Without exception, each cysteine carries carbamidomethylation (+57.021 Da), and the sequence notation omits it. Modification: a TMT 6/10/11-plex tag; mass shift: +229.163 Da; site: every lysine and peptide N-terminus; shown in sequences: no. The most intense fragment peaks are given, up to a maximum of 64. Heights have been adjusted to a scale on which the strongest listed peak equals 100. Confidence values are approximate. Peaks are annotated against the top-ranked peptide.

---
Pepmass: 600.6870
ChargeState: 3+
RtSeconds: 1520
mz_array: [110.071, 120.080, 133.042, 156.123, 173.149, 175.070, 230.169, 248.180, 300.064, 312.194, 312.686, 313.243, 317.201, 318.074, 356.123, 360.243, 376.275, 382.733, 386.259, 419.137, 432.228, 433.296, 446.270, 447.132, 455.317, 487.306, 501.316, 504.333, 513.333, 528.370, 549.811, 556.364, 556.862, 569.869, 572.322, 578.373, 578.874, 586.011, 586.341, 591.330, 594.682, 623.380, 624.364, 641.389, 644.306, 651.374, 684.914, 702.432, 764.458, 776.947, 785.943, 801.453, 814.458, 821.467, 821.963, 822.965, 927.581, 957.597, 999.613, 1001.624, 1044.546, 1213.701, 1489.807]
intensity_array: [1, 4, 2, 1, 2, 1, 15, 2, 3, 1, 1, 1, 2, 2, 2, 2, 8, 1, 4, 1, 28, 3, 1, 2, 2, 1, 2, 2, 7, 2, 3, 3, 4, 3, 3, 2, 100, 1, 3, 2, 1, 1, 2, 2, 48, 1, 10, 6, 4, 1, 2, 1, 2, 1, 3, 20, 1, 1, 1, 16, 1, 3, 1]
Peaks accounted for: 230.169 [tag ion]; 317.201 [b_1]; 376.275 [y_1]; 432.228 [b_2]; 433.296 [y_2]; 455.317 [int(PK)]; 487.306 [y_3-NH3]; 504.333 [y_3]; 549.811 [b_6++]; 556.364 [int(PKT)]; 569.869 [y_7-H2O++]; 578.874 [y_7++]; 591.330 [b_7-H2O++]; 594.682 [p-H2O+++]; 644.306 [b_4]; 684.914 [y_9++]; 702.432 [y_5]
Top hit: SDPDPKTPAGK, probability 99%
Modified residues: only the fixed ones
Theoretical neutral mass: 1799.0397 Da
Explained intensity: 66%
Cleavages seen: 7 of 10
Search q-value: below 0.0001
Protein match: Medium-chain specific acyl-CoA dehydrogenase, mitochondrial (ALDH1A3, A0ABI7Y1A1)
Residues: 267-277
Taxon: Felis catus
Residues whose order the peaks leave open: P3-D4, P5-K6, T7-P8

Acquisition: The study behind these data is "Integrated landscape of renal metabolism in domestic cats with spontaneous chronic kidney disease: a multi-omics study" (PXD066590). Species: Felis catus. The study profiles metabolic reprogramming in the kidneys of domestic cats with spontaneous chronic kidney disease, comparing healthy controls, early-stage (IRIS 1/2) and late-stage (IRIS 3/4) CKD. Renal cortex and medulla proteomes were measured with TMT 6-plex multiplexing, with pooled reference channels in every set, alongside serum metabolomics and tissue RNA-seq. Experimental condition: material: kidney cortex. Protein cleavage by trypsin. MS instrument: Orbitrap Fusion Lumos.